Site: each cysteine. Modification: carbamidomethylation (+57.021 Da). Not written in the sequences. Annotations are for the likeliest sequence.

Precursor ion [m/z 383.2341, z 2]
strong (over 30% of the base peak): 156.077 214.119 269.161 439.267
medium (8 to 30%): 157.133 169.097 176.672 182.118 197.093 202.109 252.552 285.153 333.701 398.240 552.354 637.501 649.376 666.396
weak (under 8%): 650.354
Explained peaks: y1 +H (156.077) | y2 +L (269.161) | y4 +GL (439.267) | y5 +I (552.354) | y6 +N (666.396) | y6^2 (333.701) | b2 +VN (214.119) | b2-NH3 (197.093) | NIGL internal (398.240)
Match: VNIGLLH
Certainty: 99%
Modifications: none
Error: -1.1 ppm
Source protein: UPF0047 protein YjbQ (yjbQ, P0AF49)
Protein positions: 33-39
Taxon: Escherichia coli
Measured neutral mass: 764.454 Da
Cleavage: one end was not made by the enzyme
Order taken from the database: G4-L5

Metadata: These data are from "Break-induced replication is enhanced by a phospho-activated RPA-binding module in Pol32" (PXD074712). Species in the dataset: Escherichia coli and Saccharomyces cerevisiae. Sample details: material: recombinant Trx-Pol32 RBM (aa 248-264) fusion protein expressed in E. coli; treatment: in vitro kinase reaction with TAP-tagged Cdc7. The proteins were cleaved with trypsin. Data were collected with HCD fragmentation on Orbitrap Exploris 480.